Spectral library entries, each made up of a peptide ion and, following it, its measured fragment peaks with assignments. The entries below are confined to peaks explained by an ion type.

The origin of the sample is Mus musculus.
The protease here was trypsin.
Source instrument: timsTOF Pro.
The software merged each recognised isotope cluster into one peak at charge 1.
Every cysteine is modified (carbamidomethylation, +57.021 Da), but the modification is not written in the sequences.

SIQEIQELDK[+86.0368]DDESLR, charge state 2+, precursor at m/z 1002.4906
329.179 22 (b3)
375.234 26 (y3)
458.223 100 (b4)
504.280 14 (y4)
543.314 26 (a5)
553.296 17 (b5-18)
571.306 97 (b5)
619.305 18 (y5)
699.364 59 (b6)
734.328 83 (y6)
828.407 94 (b7)
941.489 19 (b8)
948.461 36 (y7)
950.455 14 (y15-17^2)
1063.487 88 (y8)
1176.573 52 (y9)
1270.643 25 (b10)
1305.621 13 (y10)
Conf.: 90%

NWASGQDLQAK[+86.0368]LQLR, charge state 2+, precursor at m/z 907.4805
273.136 1 (a2)
301.129 7 (b2)
372.167 5 (b3)
416.260 1 (y3)
529.346 5 (y4)
743.479 4 (y5)
757.432 2 (y13^2)
759.302 2 (b7)
814.513 8 (y6)
872.390 4 (b8)
942.571 4 (y7)
1000.447 1 (b9)
1055.665 3 (y8)
1071.482 2 (b10)
1170.690 2 (y9)
1813.955 100 (prec)
Conf.: 90%